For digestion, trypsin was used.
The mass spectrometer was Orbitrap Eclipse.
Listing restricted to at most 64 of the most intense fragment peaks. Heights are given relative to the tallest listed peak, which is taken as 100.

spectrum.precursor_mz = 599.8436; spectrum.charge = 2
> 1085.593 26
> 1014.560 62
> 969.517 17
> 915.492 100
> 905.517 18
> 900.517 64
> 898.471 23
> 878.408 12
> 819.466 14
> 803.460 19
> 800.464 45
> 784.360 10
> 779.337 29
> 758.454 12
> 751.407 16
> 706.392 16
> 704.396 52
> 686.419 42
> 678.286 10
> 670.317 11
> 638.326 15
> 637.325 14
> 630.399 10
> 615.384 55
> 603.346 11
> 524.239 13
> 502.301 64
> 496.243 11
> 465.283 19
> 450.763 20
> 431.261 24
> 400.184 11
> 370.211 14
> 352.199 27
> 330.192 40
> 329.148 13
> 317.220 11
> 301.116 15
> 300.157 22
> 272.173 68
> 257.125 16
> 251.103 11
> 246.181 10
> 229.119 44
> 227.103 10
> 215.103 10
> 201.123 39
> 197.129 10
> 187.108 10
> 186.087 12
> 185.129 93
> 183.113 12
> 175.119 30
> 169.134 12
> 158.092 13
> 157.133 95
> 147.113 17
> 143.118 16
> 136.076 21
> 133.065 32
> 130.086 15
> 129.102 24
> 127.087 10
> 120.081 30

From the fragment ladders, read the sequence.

The neutral mass is 1197.673 Da for the 2+ precursor at m/z 599.8436.

Reading from the C-terminal end, the y series starts at water plus a proton (19.018):
y1 147.113: +128.095 = K
y2 246.181: +99.068 = V
y3 317.220: +71.039 = A
y4 431.261: +114.041 = N
y5 502.301: +71.040 = A
y6 615.384: +113.083 = L/I
y7 686.419: +71.035 = A
y8 800.464: +114.045 = N
y9 915.492: +115.028 = D
y10 1014.560: +99.068 = V
y11 1085.593: +71.033 = A
MH+ - last y ion: 113.09 = L/I

The sequence assigned to this spectrum is LAVDNAIANAVK, and its computed mass is 1197.672 Da. The masses do not tell L from I, so that choice is not read from the ladders.

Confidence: 0.99
Interpreted peaks: 147.113 y1, 246.181 y2, 317.220 y3, 431.261 y4, 502.301 y5, 615.384 y6, 686.419 y7, 800.464 y8, 915.492 y9, 1014.560 y10, 1085.593 y11, 185.129 b2, 129.102 y1-H2O, 130.086 y1-NH3, 898.471 y9-NH3, 496.243 b5-NH3, 751.407 b8-NH3, 157.133 a2, 158.092 internal NA-CO, 186.087 internal NA, 187.108 internal VD-CO, 215.103 internal VD, 257.125 internal ANA, 301.116 internal DNA, 329.148 internal VDN, 370.211 internal NAIA, 400.184 internal AVDN
Likely interfering peptide: LTHIPSGIVVTC[+57.0215]QNEK (3+, m/z 599.32): 352.199 b3, 465.283 b4, 678.286 y5, 706.392 b7, 779.337 y6, 878.408 y7